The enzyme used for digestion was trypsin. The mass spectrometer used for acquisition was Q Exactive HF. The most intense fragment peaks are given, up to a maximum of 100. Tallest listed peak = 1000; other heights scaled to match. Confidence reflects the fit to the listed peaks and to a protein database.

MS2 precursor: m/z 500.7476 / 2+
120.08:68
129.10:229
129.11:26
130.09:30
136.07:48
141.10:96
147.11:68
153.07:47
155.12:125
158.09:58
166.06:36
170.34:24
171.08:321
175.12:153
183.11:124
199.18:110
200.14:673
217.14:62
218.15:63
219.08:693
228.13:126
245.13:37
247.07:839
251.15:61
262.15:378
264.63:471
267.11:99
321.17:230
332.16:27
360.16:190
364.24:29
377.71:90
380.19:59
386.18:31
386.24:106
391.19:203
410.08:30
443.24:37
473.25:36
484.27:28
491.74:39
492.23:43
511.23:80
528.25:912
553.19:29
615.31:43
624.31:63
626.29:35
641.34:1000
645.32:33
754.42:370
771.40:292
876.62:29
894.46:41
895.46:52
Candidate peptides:
1. DMIIHESR (99%)
PTMs: none | Molecular formula: C41H69N13O14S | Calculated mass: 999.4808 Da | Precursor mass error: -0.1 ppm | Bond coverage: 7 of 7 | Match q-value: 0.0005 | Measured neutral mass: 999.481 Da
Marked peaks: 129.11 -> immonium R, 158.09 -> y1-17, 175.12 -> y1, 217.14 -> MI-28 internal, 219.08 -> a2, 245.13 -> MI internal, 247.07 -> b2, 251.15 -> IH internal, 262.15 -> y2, 264.63 -> y4(2+), 267.11 -> HE internal, 321.17 -> y5(2+), 332.16 -> a3, 360.16 -> b3, 364.24 -> IIH internal, 377.71 -> y6(2+), 380.19 -> IHE internal, 391.19 -> y3, 443.24 -> y7(2+), 491.74 -> parent-18(2+), 492.23 -> parent-17(2+), 511.23 -> y4-17, 528.25 -> y4, 624.31 -> y5-17, 641.34 -> y5, 754.42 -> y6